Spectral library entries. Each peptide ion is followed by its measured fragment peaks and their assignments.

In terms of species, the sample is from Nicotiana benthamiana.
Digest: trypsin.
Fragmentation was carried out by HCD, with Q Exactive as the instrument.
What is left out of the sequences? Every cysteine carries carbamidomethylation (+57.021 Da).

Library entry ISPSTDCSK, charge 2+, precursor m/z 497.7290
- (155.118, 2)
- (157.097, 10) = internal SP-CO
- (167.081, 2) = internal SP-H2O
- (173.128, 23) = a2
- (175.119, 2)
- (185.092, 10) = internal SP
- (187.144, 3)
- (197.128, 3)
- (201.123, 19) = b2
- (215.137, 1)
- (232.097, 1)
- (234.143, 2) = y2
- (244.166, 2)
- (377.691, 2)
- (379.661, 7)
- (388.667, 3) = y7-H2O²⁺
- (394.176, 12) = y3
- (397.671, 100) = y7²⁺
- (401.168, 4) = internal PSTD
- (441.189, 7) = y8²⁺
- (448.357, 1)
- (509.203, 6) = y4
- (565.248, 2)
- (592.243, 1) = y5-H2O
- (610.250, 22) = y5
- (636.274, 3)
- (648.225, 2) = internal PSTDCS
- (657.314, 2)
- (679.273, 4) = y6-H2O
- (697.281, 55) = y6
- (707.279, 5)
- (708.305, 2)
- (754.375, 2)
- (776.327, 4) = y7-H2O
- (778.356, 6)
- (794.334, 60) = y7
- (879.397, 2)
- (881.367, 14) = y8
Confidence in the match: 99%